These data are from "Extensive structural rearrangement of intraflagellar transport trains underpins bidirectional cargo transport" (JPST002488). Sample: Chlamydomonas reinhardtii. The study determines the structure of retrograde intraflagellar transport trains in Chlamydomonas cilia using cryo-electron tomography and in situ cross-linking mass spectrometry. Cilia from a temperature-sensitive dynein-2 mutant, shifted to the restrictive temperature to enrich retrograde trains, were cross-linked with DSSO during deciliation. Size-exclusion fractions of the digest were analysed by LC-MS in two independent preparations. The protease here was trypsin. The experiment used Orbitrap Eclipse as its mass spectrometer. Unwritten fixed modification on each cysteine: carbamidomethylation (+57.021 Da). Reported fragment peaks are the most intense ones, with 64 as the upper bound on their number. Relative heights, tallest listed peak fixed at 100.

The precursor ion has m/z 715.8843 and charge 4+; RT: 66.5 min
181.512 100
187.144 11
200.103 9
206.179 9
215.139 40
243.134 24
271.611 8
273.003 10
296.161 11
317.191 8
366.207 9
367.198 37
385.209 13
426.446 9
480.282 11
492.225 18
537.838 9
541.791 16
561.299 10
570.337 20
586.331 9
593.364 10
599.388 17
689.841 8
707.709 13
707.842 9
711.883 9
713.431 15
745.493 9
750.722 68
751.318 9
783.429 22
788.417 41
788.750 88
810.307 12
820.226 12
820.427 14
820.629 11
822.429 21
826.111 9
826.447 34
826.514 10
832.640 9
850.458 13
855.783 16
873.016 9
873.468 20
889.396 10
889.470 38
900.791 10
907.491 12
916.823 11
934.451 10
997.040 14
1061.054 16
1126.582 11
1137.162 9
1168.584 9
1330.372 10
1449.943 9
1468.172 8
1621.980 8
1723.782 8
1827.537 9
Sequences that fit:
  ELAALLEETLPDLRVDFHLDGPIQR: 0.90
Modifications: none | Elemental formula: C128H206N34O40 | Mass error: -1.7 ppm | Intensity explained: 45% | Bonds covered: 9 of 24 | From protein: Uncharacterized protein (CHLRE_08g375000v5, A0A2K3DHM7) | Position in protein: 26-50 | Organism: Chlamydomonas reinhardtii | Order not fixed by the main ion series: E1-L2, E8-L10, P11-D12, L13-D16, F17-D20, G21-R25
Ions assigned:
570.337  y5
541.791  y9++
783.429  y13++
889.470  y15++
1061.054  y18++
707.709  y18+++
750.722  y19+++
788.417  y20+++
826.111  y21+++
873.468  y23+++
243.134  b2
385.209  b4
296.161  b3-H2O
367.198  b4-H2O
480.282  b5-H2O
593.364  b6-H2O
215.139  a2
788.750  y20+++ isotope